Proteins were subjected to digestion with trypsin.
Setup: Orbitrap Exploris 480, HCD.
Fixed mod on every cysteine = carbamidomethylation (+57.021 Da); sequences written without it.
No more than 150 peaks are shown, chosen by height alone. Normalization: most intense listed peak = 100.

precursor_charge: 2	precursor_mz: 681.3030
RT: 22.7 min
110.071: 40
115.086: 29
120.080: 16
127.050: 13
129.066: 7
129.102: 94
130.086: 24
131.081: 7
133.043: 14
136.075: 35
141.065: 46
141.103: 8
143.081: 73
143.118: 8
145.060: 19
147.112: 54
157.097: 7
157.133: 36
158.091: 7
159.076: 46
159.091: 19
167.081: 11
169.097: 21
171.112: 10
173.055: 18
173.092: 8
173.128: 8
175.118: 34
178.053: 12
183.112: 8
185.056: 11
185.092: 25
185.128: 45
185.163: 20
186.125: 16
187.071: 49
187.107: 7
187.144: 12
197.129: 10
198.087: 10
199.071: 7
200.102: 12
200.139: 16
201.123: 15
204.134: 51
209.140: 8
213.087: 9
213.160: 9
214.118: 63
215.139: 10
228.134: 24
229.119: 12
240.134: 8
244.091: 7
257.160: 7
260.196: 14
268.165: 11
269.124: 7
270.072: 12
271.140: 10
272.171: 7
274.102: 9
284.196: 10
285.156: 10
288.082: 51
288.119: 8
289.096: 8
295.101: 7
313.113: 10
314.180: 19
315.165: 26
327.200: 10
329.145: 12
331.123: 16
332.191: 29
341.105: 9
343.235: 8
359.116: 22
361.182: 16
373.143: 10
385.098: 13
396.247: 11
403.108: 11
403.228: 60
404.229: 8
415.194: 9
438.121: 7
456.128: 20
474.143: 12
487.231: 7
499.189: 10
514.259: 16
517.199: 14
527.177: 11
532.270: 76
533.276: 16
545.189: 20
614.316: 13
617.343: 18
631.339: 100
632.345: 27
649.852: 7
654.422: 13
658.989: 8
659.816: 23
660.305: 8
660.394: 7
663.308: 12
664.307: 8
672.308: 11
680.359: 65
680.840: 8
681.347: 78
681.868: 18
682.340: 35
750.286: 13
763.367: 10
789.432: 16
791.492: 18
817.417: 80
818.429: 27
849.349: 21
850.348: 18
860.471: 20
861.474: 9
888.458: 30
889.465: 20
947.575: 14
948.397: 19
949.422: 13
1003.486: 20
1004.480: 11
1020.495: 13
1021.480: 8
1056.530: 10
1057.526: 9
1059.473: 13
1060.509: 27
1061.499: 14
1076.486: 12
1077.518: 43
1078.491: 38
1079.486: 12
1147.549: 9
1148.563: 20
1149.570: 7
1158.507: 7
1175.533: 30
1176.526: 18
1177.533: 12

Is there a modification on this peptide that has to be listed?
Yes, modified as follows: deamidation on N3.

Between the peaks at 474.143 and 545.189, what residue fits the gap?
The spacing comes out at 71.046. That corresponds to alanine (A), residue mass 71.037.

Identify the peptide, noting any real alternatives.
{"ADN(deam)GDAWVEAQGK": "firm"}

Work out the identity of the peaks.
- 129.102: y1-H2O
- 130.086: y1-NH3
- 147.112: y1
- 159.076: a2
- 159.091: Imm-W
- 186.125: y2-H2O
- 187.071: b2
- 187.107: y2-NH3
- 204.134: y2
- 244.091: int(GDA)
- 274.102: a3
- 288.082: int(DN(deam)G)
- 314.180: y3-H2O
- 315.165: y3-NH3
- 329.145: int(EAQ)
- 331.123: a4
- 332.191: y3
- 341.105: b4-H2O
- 359.116: b4
- 403.108: int(DN(deam)GD)
- 403.228: y4
- 404.229: y4 isotope
- 415.194: int(WVE)
- 456.128: b5-H2O
- 474.143: b5
- 514.259: y5-H2O
- 527.177: b6-H2O
- 532.270: y5
- 533.276: y5 isotope
- 545.189: b6
- 614.316: y6-NH3
- 631.339: y6
- 632.345: y6 isotope
- 817.417: y7
- 888.458: y8
- 889.465: y8 isotope
- 1003.486: y9
- 1060.509: y10
- 1158.507: y11-NH3
- 1175.533: y11
- 1176.526: y11 isotope
- 1177.533: y11 2nd isotope

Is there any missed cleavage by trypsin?
Missed sites: 0.

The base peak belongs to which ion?
m/z 631.339 = y6; the last 6 residues (VEAQGK), charge 1+.

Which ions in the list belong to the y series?
y1, y2, y3, y4, y5, y6, y7, y8, y9, y10 and y11.